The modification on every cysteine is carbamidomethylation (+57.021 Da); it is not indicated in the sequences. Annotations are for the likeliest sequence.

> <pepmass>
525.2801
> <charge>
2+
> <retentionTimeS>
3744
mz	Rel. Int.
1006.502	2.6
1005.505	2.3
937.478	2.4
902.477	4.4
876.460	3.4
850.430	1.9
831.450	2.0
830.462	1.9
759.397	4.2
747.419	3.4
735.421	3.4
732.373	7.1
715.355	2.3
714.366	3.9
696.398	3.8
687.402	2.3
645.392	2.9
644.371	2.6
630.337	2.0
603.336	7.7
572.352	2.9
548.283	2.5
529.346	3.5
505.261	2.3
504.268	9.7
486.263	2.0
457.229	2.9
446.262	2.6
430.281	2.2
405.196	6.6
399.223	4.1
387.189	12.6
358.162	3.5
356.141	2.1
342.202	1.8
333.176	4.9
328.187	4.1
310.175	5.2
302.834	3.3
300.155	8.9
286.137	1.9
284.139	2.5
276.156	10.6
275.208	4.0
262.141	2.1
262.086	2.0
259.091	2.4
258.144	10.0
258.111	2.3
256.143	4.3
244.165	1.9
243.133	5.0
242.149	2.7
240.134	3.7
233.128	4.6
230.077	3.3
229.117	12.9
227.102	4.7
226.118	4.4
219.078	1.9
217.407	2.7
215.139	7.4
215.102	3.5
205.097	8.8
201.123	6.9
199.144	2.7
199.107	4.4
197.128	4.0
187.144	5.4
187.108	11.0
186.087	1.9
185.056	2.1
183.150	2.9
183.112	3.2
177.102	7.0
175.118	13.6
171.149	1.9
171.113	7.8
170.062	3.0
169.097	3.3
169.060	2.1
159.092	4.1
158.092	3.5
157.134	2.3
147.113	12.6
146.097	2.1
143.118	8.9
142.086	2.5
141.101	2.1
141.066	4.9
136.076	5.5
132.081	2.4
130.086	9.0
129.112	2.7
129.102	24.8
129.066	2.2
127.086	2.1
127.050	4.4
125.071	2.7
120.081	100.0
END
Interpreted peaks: 120.081: imm(F) | 129.102: y1-H2O | 147.113: y1 | 387.189: y3-H2O | 276.156: y2 | 258.144: y2-H2O | 504.268: y4 | 130.086: y1-NH3 | 300.155: internal GIE | 205.097: b2 | 603.336: y5 | 732.373: y6 | 177.102: a2 | 405.196: y3 | 310.175: internal EVV-H2O | 902.477: y8 | 328.187: internal EVV | 399.223: internal GIEV | 714.366: y6-H2O | 358.162: internal VEE | 457.229: internal EVVE | 715.355: y6-NH3 | 486.263: y4-H2O | 342.202: internal IEV
Proposed peptide: FGIEVVEEK
Confidence: 99%
PTMs: none | Molecular formula: C48H76N10O16 | Share of listed intensity explained: 49% | Cleavages seen: 8 of 8 | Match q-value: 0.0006 | Protein: Protein GrpE (grpE, B4F059) | Position in protein: 146-154 | Protein's organism: Proteus mirabilis | Residues whose order the peaks leave open: none
Likely co-fragmented peptide: NDEIPEEAKEIMR [z=3] - 175.118: y1 | 230.077: b2 | 548.283: y4 | 747.419: y6 | 876.460: y7 | 1005.505: y8

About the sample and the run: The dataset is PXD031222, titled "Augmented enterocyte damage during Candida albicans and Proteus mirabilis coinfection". The study covers Candida albicans and Proteus mirabilis HI4320. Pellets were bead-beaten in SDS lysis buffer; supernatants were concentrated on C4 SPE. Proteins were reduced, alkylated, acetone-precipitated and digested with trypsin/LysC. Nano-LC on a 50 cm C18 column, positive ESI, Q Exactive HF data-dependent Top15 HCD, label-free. Sample conditions: strain: HI4320; medium: KBM cell culture medium; treatment: none (unconditioned medium); time: 5 h. The protease used was trypsin. MS/MS acquired on Q Exactive HF.